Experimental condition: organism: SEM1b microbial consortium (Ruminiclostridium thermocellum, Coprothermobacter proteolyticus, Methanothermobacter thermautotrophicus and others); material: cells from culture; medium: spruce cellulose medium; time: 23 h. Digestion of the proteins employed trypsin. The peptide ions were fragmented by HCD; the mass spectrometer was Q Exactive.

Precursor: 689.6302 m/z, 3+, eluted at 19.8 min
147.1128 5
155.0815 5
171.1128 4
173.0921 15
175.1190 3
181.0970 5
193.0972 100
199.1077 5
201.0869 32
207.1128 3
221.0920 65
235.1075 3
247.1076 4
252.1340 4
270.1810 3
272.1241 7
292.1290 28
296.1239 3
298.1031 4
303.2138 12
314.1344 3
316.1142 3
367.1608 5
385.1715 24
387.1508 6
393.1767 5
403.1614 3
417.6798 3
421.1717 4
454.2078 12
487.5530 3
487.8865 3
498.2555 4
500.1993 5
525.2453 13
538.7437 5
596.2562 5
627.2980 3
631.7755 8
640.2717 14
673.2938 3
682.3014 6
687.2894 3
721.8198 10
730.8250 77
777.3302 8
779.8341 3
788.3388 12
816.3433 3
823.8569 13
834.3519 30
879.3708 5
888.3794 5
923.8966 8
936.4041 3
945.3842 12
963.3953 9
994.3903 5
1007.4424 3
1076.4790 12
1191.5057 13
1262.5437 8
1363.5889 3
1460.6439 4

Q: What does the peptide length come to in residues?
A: Length: 19 residues.

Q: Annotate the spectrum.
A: y1 +K = 147.1128 | y2 +R = 303.2138 | y3 +C(+47.98) = 454.2078 | y4 +A = 525.2453 | y5 +D = 640.2717 | y6 +H = 777.3302 | y7 +G = 834.3519 | y7^2 = 417.6798 | y8 +E = 963.3953 | y9 +I = 1076.4790 | y9^2 = 538.7437 | y10 +D = 1191.5057 | y10^2 = 596.2562 | y11 +A = 1262.5437 | y11^2 = 631.7755 | y12 +T = 1363.5889 | y12^2 = 682.3014 | y13 +P = 1460.6439 | y13^2 = 730.8250 | y14^2 +D = 788.3388 | y15^2 +A = 823.8569 | y16^2 +E = 888.3794 | y17^2 +A = 923.8966 | b2 +GY = 221.0920 | b3 +A = 292.1290 | b4 +E = 421.1717 | y7-H2O = 816.3433 | y8-H2O = 945.3842 | y12-H2O^2 = 673.2938 | y13-H2O^2 = 721.8198 | y16-H2O^2 = 879.3708 | b4-H2O = 403.1614 | a2 = 193.0972 | a4 = 393.1767 | int. TA-H2O = 155.0815 | int. PT-CO = 171.1128 | int. TA = 173.0921 | int. PT-H2O = 181.0970 | int. PT = 199.1077 | int. AE = 201.0869 | int. YA-CO = 207.1128 | int. YA = 235.1075 | int. AEA = 272.1241 | int. DPT-H2O = 296.1239 | int. EAD-H2O = 298.1031 | int. DPT = 314.1344 | int. EAD = 316.1142 | int. ADPT = 385.1715 | int. AEAD = 387.1508 | int. PTADI = 498.2555 | int. PTADIE = 627.2980

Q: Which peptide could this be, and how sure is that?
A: GYAEADPTADIEGHDAC(+47.98)RK (fairly high)

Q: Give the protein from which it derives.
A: Homoserine dehydrogenase (Cthe_1376, A3DF79, Acetivibrio thermocellus), residues 182 to 200.